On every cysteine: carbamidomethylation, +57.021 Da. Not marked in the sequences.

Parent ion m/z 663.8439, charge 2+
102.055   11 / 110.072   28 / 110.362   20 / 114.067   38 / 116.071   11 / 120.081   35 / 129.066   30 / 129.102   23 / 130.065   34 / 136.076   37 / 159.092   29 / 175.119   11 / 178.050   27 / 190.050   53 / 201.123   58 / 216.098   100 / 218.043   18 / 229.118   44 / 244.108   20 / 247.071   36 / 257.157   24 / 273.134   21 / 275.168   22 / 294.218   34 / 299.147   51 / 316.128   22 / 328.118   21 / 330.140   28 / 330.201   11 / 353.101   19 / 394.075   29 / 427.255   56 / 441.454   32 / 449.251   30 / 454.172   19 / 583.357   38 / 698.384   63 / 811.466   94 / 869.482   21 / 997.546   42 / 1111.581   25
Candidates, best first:
- TNNWLDRPPTL	99%
Formula: C59H91N17O18 | Error: +0.3 ppm | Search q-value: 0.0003 | Protein match: Aminopeptidase N (Anpep, P15684) | Location: 736-746 | Species: Rattus norvegicus | Order not fixed by the main ion series: T1-N2, P9-L11
Fragment assignments: 159.092: immonium W, 216.098: b2, 330.140: b3, 330.201: y3, 427.255: y4, 583.357: y5, 698.384: y6, 811.466: y7, 997.546: y8, 1111.581: y9

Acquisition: Source species: Rattus norvegicus. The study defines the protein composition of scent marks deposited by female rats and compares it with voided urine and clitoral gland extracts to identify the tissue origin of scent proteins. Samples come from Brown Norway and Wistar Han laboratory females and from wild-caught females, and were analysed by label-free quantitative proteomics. Conditions of this sample: method: nanoLC-MS/MS, data-dependent acquisition, label-free. Enzymatic digestion was performed using trypsin.